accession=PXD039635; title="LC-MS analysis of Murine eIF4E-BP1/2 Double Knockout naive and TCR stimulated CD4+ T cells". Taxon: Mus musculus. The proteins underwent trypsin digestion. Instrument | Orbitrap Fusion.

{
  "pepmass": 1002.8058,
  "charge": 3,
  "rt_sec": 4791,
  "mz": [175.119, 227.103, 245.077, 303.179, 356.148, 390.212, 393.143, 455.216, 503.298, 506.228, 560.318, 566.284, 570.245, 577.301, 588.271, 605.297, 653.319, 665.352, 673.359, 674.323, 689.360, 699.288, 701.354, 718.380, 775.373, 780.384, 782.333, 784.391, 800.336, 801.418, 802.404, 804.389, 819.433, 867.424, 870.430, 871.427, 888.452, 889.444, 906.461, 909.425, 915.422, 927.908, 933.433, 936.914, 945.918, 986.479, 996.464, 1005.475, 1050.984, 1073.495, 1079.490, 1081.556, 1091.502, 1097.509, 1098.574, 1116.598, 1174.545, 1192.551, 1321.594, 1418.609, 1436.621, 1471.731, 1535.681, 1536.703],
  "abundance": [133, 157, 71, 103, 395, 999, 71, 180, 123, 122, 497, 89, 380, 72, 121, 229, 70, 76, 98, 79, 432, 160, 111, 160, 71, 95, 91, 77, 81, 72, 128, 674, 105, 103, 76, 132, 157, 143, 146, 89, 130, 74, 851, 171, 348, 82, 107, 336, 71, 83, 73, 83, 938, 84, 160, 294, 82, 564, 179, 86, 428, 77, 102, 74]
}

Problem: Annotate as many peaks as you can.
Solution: 175.119 y1, 303.179 y2, 390.212 y3, 503.298 y4, 560.318 y5, 689.360 y6, 804.389 y7, 933.433 y8, 1091.502 y10, 1192.551 y11, 1321.594 y12, 1436.621 y13, 1535.681 y14, 945.918 y17++, 1050.984 y19++, 605.297 b5, 718.380 b6, 819.433 b7, 906.461 b8, 1116.598 b10, 1471.731 b13, 915.422 y8-H2O, 1073.495 y10-H2O, 1174.545 y11-H2O, 1418.609 y13-H2O, 936.914 y17-H2O++, 588.271 b5-NH3, 701.354 b6-NH3, 801.418 b7-H2O, 802.404 b7-NH3, 888.452 b8-H2O, 577.301 a5, 227.103 int. PE, 245.077 int. DE, 356.148 int. PEE, 393.143 int. DNY, 455.216 int. PEEV, 506.228 int. LDNY, 566.284 int. PLPEE, 570.245 int. PEEVD, 665.352 int. PLPEEV, 699.288 int. PEEVDE

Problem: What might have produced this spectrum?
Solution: VLDNYLTSPLPEEVDETSAEDEGISQR
Probability: 99%

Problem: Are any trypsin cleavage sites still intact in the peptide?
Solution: Zero.

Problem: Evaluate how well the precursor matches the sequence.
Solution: The computed m/z is 1002.8069; the error is therefore -1.1 ppm.

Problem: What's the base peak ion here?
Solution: The annotation at m/z 390.212 is y3, which stands for the last 3 residues (SQR), charge 1+.

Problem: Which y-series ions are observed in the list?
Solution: y1, y2, y3, y4, y5, y6, y7, y8, y10, y11, y12, y13, y14, y17 and y19.